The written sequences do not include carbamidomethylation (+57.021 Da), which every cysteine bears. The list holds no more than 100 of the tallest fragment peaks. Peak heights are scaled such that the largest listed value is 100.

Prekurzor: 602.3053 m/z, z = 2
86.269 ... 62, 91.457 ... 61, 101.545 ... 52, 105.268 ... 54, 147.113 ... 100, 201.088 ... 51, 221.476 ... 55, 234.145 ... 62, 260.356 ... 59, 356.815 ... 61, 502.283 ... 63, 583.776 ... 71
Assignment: AETM(+15.99)SAHLISK (high)
Molecular formula: C50H86N14O18S
Calculated monoisotopic mass: 1202.5965 Da
Matched intensity: 28%
Protein: 3-ketoacyl-CoA thiolase (fadA, Q9HZJ3)
Position in protein: 31-41
Taxon: Pseudomonas aeruginosa
Observed mass: 1202.596 Da
Order taken from the database: A1-E2, T3-I9
Marked peaks: 147.113 -> y1; 234.145 -> y2; 201.088 -> b2

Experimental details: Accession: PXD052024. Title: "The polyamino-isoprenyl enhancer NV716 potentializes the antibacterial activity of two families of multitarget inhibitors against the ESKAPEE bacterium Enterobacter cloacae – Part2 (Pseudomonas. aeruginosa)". Species of origin: Pseudomonas aeruginosa BWHPSA046. Sample details: strain: PAO1; material: total cell lysate; extract: streptavidin enrichment of desthiobiotin-clicked proteins. Protease: trypsin. The mass spectrometer was Q Exactive Plus. Multiply charged fragments may be listed at their singly charged m/z, since the data were charge-deconvoluted.